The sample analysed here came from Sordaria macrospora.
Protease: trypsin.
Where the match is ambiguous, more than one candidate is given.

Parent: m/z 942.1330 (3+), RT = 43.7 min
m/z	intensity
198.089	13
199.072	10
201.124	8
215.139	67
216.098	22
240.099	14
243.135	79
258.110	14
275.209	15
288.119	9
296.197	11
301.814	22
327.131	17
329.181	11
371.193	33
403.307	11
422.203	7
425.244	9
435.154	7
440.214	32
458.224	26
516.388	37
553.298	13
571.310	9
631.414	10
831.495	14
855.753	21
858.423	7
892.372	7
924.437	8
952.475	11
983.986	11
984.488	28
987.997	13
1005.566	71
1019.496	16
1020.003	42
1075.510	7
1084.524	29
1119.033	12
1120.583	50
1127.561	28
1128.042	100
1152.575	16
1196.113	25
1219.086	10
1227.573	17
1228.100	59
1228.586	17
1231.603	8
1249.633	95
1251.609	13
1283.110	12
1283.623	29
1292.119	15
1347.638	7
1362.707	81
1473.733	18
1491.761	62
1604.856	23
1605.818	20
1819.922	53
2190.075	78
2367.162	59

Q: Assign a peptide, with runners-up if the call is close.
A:
1. IEQSLSEAM(ox)SQLEIEDSSAEDLKKK 99%

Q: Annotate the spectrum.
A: 198.089: int. QS-H2O, 201.124: int. SL, 215.139: a2, 216.098: int. QS, 240.099: int. EQ-H2O, 243.135: b2, 258.110: int. EQ, 275.209: y2, 288.119: int. SEA, 329.181: int. QSL, 371.193: b3, 403.307: y3, 435.154: int. SEAM(ox), 440.214: b4-H2O, 458.224: b4, 516.388: y4, 553.298: b5-H2O, 571.310: b5, 631.414: y5, 831.495: y7, 858.423: b8, 983.986: y17++, 1005.566: y9, 1019.496: y18++, 1075.510: y19-NH3++, 1119.033: y20-NH3++, 1120.583: y10, 1127.561: y20++, 1219.086: y22-NH3++, 1231.603: y11-H2O, 1249.633: y11, 1283.110: y23-NH3++, 1283.623: y23-NH3++ isotope, 1347.638: y24-NH3++, 1362.707: y12, 1473.733: y13-H2O, 1491.761: y13, 1604.856: y14, 1819.922: y16, 2190.075: y20-CH4SO, 2367.162: y21

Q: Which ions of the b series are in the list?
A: b2, b3, b4, b5 and b8.

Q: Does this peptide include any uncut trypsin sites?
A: The count is 2, after K23 and K24.

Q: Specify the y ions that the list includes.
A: y2, y3, y4, y5, y7, y9, y10, y11, y12, y13, y14, y16, y17, y18, y20 and y21.

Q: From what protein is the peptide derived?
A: non-chaperonin molecular chaperone ATPase (SMACR_04972, A0A8S8ZGD3), residues 660 to 684.